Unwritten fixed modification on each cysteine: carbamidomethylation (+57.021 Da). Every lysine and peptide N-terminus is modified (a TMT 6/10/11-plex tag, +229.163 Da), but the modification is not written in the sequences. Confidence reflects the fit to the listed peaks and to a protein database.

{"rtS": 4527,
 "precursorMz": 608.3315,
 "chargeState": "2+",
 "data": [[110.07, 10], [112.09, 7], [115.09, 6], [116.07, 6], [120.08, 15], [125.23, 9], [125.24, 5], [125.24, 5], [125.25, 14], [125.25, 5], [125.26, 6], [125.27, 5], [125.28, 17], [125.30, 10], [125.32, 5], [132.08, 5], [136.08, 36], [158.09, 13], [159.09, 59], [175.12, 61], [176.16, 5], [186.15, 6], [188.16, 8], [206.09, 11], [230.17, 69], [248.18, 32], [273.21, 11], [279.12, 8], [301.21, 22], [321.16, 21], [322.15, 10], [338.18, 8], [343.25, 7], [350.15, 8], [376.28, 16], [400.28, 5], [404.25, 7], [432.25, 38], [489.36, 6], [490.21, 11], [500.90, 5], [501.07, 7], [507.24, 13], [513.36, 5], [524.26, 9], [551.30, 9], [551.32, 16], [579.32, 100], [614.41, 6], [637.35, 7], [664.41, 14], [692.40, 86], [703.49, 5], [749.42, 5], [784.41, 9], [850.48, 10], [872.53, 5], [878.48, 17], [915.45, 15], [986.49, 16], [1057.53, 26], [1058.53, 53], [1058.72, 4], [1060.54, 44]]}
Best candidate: AMFIWYR (prob. 99%)
Modifications: only the fixed ones
Chemical formula: C57[13C]4H87N12[15N]O11S
Matched intensity: 63%
Backbone bonds with an ion: 6 of 6
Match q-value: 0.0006
Measured neutral mass: 1214.648 Da
Marked peaks:
112.09,imm R-17
120.08,imm F
136.08,imm Y
158.09,y1-17
159.09,imm W
175.12,y1
230.17,whole tag
273.21,a1
279.12,internal MF
301.21,b1
321.16,y2-17
322.15,internal WY-28
338.18,y2
350.15,internal WY
404.25,a2
432.25,b2
507.24,y3-17
524.26,y3
551.32,a3
579.32,b3
637.35,y4
664.41,a4
692.40,b4
784.41,y5
850.48,a5
878.48,b5
915.45,y6

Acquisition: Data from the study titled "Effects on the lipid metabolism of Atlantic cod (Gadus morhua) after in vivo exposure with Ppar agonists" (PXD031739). Species of origin: Gadus morhua. Recorded for this sample: material: liver. For digestion, trypsin was used. MS2 spectra: HCD, acquired on Q Exactive.